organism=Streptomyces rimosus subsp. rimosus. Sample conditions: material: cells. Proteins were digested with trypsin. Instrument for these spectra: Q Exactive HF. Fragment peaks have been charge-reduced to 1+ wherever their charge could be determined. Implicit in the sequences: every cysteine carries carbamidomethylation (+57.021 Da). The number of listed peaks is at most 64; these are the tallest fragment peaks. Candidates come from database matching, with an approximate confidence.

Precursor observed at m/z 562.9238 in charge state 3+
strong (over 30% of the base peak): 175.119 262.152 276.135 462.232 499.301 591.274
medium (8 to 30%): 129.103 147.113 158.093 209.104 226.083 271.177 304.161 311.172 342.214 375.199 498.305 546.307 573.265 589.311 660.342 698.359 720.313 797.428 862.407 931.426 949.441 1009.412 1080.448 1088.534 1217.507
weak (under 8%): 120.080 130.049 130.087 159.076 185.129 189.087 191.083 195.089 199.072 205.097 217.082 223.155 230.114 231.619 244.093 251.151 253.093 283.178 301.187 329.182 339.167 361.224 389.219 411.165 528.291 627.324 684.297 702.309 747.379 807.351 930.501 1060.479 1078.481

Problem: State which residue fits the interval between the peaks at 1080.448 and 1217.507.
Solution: A difference of 137.059 is observed; it matches histidine (H), residue mass 137.059.

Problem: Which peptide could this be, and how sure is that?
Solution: ENLIHASDSEESAER [99%]

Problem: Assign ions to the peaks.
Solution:
m/z 175.119: y1
m/z 304.161: y2
m/z 375.199: y3
m/z 462.232: y4
m/z 231.619: y4(2+)
m/z 591.274: y5
m/z 720.313: y6
m/z 807.351: y7
m/z 1009.412: y9
m/z 1080.448: y10
m/z 1217.507: y11
m/z 244.093: b2
m/z 158.093: y1-NH3
m/z 573.265: y5-H2O
m/z 702.309: y6-H2O
m/z 226.083: b2-H2O
m/z 339.167: b3-H2O
m/z 589.311: b5-H2O
m/z 660.342: b6-H2O
m/z 747.379: b7-H2O
m/z 862.407: b8-H2O
m/z 949.441: b9-H2O
m/z 1078.481: b10-H2O
m/z 329.182: a3
m/z 159.076: int AS
m/z 189.087: int SE-CO
m/z 199.072: int SE-H2O
m/z 209.104: int HA
m/z 217.082: int SE
m/z 223.155: int IH-CO
m/z 251.151: int IH
m/z 411.165: int HASD

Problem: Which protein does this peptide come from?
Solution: Nucleoside diphosphate kinase (ndkA, A0ABY3Z679), residues 113 to 127.

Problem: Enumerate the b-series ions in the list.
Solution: b2.